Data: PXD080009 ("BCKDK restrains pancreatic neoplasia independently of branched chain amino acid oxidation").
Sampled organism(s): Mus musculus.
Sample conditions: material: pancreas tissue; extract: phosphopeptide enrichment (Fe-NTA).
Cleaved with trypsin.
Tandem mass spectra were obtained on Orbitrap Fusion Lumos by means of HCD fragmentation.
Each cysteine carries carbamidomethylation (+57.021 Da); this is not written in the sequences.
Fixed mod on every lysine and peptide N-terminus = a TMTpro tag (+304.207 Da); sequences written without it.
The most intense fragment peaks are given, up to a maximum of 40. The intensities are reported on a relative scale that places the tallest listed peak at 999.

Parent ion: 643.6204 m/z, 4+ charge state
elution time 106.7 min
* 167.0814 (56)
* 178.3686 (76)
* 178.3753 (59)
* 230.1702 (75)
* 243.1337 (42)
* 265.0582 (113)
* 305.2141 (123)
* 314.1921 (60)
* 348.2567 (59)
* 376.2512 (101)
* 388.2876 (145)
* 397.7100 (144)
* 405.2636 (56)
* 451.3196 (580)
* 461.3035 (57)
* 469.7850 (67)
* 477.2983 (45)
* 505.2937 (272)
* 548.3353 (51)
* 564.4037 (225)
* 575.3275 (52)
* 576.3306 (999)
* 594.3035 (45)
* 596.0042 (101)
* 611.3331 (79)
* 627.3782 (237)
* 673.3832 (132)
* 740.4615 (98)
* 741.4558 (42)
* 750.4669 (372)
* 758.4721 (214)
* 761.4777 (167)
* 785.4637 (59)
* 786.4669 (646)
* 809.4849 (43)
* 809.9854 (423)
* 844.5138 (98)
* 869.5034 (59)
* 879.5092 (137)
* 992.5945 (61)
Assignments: 243.1337 is int LE, 265.0582 is int PS(ph), 305.2141 is intact tag, 348.2567 is a1, 376.2512 is b1, 451.3196 is y1, 477.2983 is a2, 505.2937 is b2, 548.3353 is a3, 564.4037 is y2, 576.3306 is b3, 596.0042 is y10(3+), 673.3832 is b4, 741.4558 is b9-H3PO4(2+), 750.4669 is y4, 758.4721 is a5, 761.4777 is y8(2+), 786.4669 is b5, 844.5138 is y10-H3PO4(2+), 879.5092 is y5, 992.5945 is y6
Putative peptide: AEAPLPS(ph)PKLEGEIK [99%]
Modified residues: phosphorylation on S7
Molecular formula: C95[13C]21H195N20[15N]6O35P
Explained intensity: 71%
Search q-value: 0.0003
Precursor neutral mass: 2570.452 Da